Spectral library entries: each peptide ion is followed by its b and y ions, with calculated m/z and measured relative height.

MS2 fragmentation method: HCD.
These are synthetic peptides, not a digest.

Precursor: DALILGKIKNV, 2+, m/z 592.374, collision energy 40
118.086(3) y1+
187.071(69) b2+
232.129(11) y2+
300.155(100) b3+
356.224(4) b7++
360.224(33) y3+
386.258(4) y7++
413.239(14) b4+
442.800(2) y8++
473.308(9) y4+
601.403(5) y5+
658.425(20) y6+
771.509(21) y7+
824.524(2) b8+
884.593(7) y8+

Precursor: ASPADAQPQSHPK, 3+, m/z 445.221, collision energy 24
159.076(20) b2+
244.166(12) y2+
327.166(1) b4+
347.188(35) y6++
381.224(1) y3+
468.257(11) y4+
504.249(5) y9++
513.230(2) b6+
539.767(8) y10++
588.294(100) y11++
596.315(3) y5+
631.810(3) y12++
693.368(43) y6+
821.426(2) y7+
892.464(2) y8+
1007.490(4) y9+
1078.528(1) y10+

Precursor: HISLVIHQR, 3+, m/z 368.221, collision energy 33
175.119(29) y1+
220.622(35) y3++
251.150(52) b2+
277.164(8) y4++
303.178(38) y2+
326.698(5) y5++
338.182(24) b3+
383.240(2) y6++
426.756(4) y7++
440.236(100) y3+
451.266(36) b4+
550.335(21) b5+
553.320(57) y4+
652.389(24) y5+
663.419(2) b6+
765.473(5) y6+
852.505(9) y7+

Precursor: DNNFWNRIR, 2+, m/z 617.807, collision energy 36
175.119(45) y1+
230.077(41) b2+
279.677(1) y4++
288.203(15) y2+
344.120(20) b3+
372.717(4) y5++
444.304(3) y3+
446.251(9) y6++
491.188(8) b4+
503.272(11) y7++
558.347(5) y4+
560.294(100) y8++
677.268(2) b5+
744.426(8) y5+
891.495(4) y6+
947.412(12) b7+
1005.538(1) y7+
1060.496(4) b8+

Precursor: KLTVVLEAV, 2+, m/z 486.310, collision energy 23
118.086(47) y1+
189.123(55) y2+
242.186(2) b2+
318.166(8) y3+
327.731(5) b6++
343.234(2) b3+
392.252(24) b7++
427.771(12) b8++
431.250(9) y4+
442.302(8) b4+
530.318(3) y5+
541.371(28) b5+
654.455(34) b6+
783.497(100) b7+
854.535(86) b8+

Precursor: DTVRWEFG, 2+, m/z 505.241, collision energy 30
217.082(12) b2+
223.108(39) y2+
394.190(4) b6++
472.251(13) b4+
658.331(11) b5+
694.331(14) y5+
787.373(100) b6+
793.399(21) y6+
934.442(3) b7+

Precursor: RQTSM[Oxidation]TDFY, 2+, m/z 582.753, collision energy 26
182.081(37) y1+
285.167(4) b2+
310.645(2) b5++
329.150(28) y2+
361.169(3) b6++
386.215(6) b3+
418.682(18) b7++
473.247(4) b4+
492.216(5) b8++
620.282(19) b5+
721.330(10) b6+
836.357(100) b7+
983.425(52) b8+

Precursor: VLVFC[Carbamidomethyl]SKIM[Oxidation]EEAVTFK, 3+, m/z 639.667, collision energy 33
147.113(23) y1+
213.160(100) b2+
294.181(28) y2+
312.228(11) b3+
395.229(35) y3+
494.297(7) y4+
565.334(9) y5+
606.321(8) y10++
612.312(2) b10++
649.837(16) y11++
694.377(8) y6+
729.852(51) y12++
803.386(48) y13++
823.420(10) y7+
852.920(31) y14++
909.462(3) y15++
970.455(16) y8+
1083.539(18) y9+
1298.666(8) y11+

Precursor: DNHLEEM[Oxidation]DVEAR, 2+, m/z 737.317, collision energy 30
175.119(10) y1+
230.077(2) b2+
246.156(39) y2+
367.136(100) b3+
375.199(11) y3+
474.267(29) y4+
480.220(39) b4+
589.294(9) y5+
609.263(21) b5+
622.782(64) y10++
679.804(23) y11++
736.329(12) y6+
738.305(11) b6+
865.372(24) y7+
885.341(3) b7+
994.415(74) y8+
1000.368(8) b8+
1099.436(4) b9+
1107.499(51) y9+
1228.479(7) b10+
1244.558(3) y10+

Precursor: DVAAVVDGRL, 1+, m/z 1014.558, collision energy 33
215.103(6) b2+
286.140(26) b3+
288.203(2) y2+
345.224(100) y3+
357.177(55) b4+
456.245(28) b5+
460.251(4) y4+
555.314(5) b6+
559.320(3) y5+
658.388(2) y6+
729.425(3) y7+
800.462(4) y8+
883.463(11) b9+
899.531(55) y9+